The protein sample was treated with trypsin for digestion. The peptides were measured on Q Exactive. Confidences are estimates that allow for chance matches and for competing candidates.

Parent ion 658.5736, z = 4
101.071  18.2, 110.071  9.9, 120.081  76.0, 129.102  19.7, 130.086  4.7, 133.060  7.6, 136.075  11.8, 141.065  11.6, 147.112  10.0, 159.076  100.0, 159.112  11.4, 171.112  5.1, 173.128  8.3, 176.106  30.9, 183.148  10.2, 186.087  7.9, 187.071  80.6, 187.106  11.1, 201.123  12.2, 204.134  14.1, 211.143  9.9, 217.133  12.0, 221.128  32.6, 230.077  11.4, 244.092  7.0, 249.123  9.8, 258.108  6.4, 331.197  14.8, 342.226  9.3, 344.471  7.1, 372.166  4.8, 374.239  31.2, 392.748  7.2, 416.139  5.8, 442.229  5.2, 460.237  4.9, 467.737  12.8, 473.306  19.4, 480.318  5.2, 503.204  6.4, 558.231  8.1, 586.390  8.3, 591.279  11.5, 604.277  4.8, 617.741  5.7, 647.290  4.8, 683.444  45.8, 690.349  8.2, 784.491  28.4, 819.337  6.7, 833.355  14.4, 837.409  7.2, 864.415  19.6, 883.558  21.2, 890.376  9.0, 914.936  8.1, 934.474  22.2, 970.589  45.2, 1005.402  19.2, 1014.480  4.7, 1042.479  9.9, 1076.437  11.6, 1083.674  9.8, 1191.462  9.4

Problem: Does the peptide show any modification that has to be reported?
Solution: No modification to report.

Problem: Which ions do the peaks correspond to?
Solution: a2 159.076 | b2 187.071 | imm. F 120.081 | y7 683.444 | y10 970.589 | y4 374.239 | y8 784.491 | y9 883.558 | y1-H2O 129.102 | y5 473.306 | b9 1005.402 | imm. Q 101.071 | b7 833.355 | y2 204.134 | internal LS 201.123 | imm. Y 136.075 | b10 1076.437 | y3^2+ 159.112 | internal DN 230.077 | y2-NH3 187.106 | internal PL-CO 183.148 | y1 147.112 | imm. H 110.071 | internal PL 211.143 | y11 1083.674 | b11 1191.462 | y7^2+ 342.226 | b8 890.376 | internal LS-CO 173.128 | y6 586.390 | b5 558.231 | internal QG 186.087 | y8^2+ 392.748 | internal DQ 244.092 | b9^2+ 503.204 | b3 258.108 | internal DADN 416.139 | internal PLVGL 480.318 | internal GL 171.112 | internal AYH 372.166 | y1-NH3 130.086

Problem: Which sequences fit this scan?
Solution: DAAYHFQGDADNDQLSVTPLVGLGK
Assignment confidence: 99%

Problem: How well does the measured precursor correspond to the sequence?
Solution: Since the calculated m/z is 658.5726, the error works out to +1.5 ppm.